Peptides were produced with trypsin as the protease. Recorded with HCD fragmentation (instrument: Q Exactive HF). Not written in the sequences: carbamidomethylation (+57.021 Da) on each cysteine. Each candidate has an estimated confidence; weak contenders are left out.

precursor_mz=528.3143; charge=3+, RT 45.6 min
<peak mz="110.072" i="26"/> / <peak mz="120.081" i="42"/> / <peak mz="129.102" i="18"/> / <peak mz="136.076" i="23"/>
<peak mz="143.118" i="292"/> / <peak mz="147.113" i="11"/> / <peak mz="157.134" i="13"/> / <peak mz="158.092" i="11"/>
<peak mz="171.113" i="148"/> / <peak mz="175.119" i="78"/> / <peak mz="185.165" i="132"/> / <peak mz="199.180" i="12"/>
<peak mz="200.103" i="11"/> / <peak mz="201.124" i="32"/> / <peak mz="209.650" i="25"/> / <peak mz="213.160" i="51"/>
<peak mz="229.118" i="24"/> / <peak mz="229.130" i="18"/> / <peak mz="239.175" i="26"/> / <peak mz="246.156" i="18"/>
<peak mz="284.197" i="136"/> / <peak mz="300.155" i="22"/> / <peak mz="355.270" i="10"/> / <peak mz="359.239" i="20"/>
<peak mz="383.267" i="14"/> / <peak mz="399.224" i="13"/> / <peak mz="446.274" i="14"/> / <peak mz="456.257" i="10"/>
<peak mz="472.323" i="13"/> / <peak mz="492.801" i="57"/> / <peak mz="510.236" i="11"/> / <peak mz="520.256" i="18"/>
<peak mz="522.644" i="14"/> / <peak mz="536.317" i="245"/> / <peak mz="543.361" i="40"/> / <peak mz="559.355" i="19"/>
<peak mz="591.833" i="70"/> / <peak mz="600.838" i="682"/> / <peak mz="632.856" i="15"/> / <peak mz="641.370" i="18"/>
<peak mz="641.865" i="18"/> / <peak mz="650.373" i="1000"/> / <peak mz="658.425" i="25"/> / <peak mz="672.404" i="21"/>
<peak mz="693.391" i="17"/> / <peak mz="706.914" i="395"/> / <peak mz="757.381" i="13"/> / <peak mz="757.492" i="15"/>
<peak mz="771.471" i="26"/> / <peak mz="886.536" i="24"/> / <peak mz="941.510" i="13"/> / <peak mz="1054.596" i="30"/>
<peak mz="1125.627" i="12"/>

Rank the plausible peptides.
GLIVESGRVEALLAR
Confidence: 0.99

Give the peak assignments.
175.119 → y1+
246.156 → y2+
359.239 → y3+
472.323 → y4+
543.361 → y5+
672.404 → y6+
771.471 → y7+
492.801 → y9++
536.317 → y10++
600.838 → y11++
650.373 → y12++
706.914 → y13++
171.113 → b2+
284.197 → b3+
383.267 → b4+
158.092 → y1-NH3+
229.130 → y2-NH3+
1054.596 → y10-NH3+
591.833 → y11-H2O++
641.370 → y12-H2O++
641.865 → y12-NH3++
143.118 → a2+
355.270 → a4+
522.644 → parent-NH3+++
185.165 → internal IV-CO
201.124 → internal VE-CO
213.160 → internal IV
229.118 → internal VE
300.155 → internal VEA
456.257 → internal RVEA

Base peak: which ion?
m/z: 650.373 | Ion: y12++ | Description: the last 12 residues (VESGRVEALLAR), charge 2+

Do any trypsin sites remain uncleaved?
Yes; the enzyme missed 1, after R8.

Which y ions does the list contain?
y1, y2, y3, y4, y5, y6, y7, y9, y10, y11, y12 and y13.

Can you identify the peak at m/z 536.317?
Identity of m/z 536.317: y10++ - the last 10 residues (SGRVEALLAR), charge 2+.